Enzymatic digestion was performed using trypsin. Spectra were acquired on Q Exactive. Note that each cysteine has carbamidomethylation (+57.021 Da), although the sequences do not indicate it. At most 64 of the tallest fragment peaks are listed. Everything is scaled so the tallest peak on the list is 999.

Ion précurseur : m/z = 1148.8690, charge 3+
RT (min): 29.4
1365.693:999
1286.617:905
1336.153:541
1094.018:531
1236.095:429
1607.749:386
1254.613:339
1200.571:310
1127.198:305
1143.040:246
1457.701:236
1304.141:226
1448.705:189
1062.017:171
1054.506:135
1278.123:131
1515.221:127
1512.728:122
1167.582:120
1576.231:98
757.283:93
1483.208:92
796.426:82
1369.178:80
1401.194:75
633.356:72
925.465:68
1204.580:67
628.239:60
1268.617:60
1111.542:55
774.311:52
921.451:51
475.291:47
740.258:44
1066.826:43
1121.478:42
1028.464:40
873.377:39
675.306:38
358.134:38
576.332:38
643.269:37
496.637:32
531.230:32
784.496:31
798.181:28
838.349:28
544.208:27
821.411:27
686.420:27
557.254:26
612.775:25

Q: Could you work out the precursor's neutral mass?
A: The m/z less the proton mass (1.00728), all multiplied by 3, is 3443.585 Da.

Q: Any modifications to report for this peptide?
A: Yes, record oxidation on M21.

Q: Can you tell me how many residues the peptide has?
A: Peptide length = 33 residues.

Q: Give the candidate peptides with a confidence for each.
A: MVGENNEVTANVGGGSSSNKM(ox)PTLEEYGTNLTK - very strong, 99%

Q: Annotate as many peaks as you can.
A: 475.291: y4, 576.332: y5, 633.356: y6, 796.426: y7, 925.465: y8, 1054.506: y9, 1167.582: y10, 1365.693: y12, 1512.728: y13, 921.451: y16^2, 1094.018: y21^2, 1200.571: y23^2, 1236.095: y24^2, 1286.617: y25^2, 1336.153: y26^2, 1457.701: y28^2, 1607.749: y31^2, 531.230: b5, 774.311: b7, 873.377: b8, 1062.017: y21-CH4SO^2, 1254.613: y25-CH4SO^2, 1448.705: y28-H2O^2, 628.239: b6-NH3, 757.283: b7-NH3, 358.134: ENN internal

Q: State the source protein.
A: Chaperone protein ClpC1, chloroplastic (CLPC1, Q9FI56), residues 234 to 266.